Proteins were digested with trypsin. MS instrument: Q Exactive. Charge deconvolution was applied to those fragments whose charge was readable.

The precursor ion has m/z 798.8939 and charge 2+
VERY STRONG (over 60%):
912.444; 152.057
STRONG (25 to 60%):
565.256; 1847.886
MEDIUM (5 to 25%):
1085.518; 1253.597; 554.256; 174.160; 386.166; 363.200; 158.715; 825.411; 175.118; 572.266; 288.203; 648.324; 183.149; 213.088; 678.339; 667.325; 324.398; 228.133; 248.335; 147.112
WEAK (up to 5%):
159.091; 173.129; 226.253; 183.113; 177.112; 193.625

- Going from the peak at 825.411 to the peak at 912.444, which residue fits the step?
  The spacing comes out at 87.033. That corresponds to serine (S), residue mass 87.032.

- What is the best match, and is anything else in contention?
  1. ETINNISFLSDSTR (almost certain)

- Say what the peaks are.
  [(175.12, "y1"), (213.09, "b2-H2O"), (228.13, "int(IN)"), (363.20, "y3"), (554.26, "b5-H2O"), (565.26, "y5"), (572.27, "b5"), (678.34, "y6"), (825.41, "y7"), (912.44, "y8"), (1253.60, "y11")]

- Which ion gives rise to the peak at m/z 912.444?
  m/z 912.444 is identified as y8, representing the last 8 residues (SFLSDSTR), charge 1+.

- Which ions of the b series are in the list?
  b5.

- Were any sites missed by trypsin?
  Zero missed sites.

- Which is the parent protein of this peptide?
  Uncharacterized protein ZK688.5 (ZK688.5, P34675), residues 235 to 248 (shared; other genes: 1).